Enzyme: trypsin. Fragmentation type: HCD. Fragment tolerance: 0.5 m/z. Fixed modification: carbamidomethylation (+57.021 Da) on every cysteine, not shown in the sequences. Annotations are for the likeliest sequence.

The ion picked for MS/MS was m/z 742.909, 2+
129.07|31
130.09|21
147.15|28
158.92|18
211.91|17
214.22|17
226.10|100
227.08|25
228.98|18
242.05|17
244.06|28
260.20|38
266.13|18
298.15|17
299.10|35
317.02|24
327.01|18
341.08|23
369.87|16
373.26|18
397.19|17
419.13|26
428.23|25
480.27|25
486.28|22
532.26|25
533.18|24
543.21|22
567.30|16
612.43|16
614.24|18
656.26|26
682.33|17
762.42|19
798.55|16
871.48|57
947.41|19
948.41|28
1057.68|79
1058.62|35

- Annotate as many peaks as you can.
  y9 1057.68; y8 871.48; y2 260.20; y9 isotope 1058.62; y1-H2O 129.07; y1 147.15; y6 656.26; b4 428.23; y4 486.28; b5 614.24; W immonium 158.92; y3 373.26; y2-H2O 242.05

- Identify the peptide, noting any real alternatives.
  DSPQWSQGLILLK
Certainty: almost certain, 99%
Runners-up: nothing close

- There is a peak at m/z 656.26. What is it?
  The peak at m/z 656.26 is y6: the last 6 residues (GLILLK), charge 1+.

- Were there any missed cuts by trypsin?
  Missed sites: 0.

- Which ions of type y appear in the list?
  y1, y2, y3, y4, y6, y8 and y9.

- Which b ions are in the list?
  b4 and b5.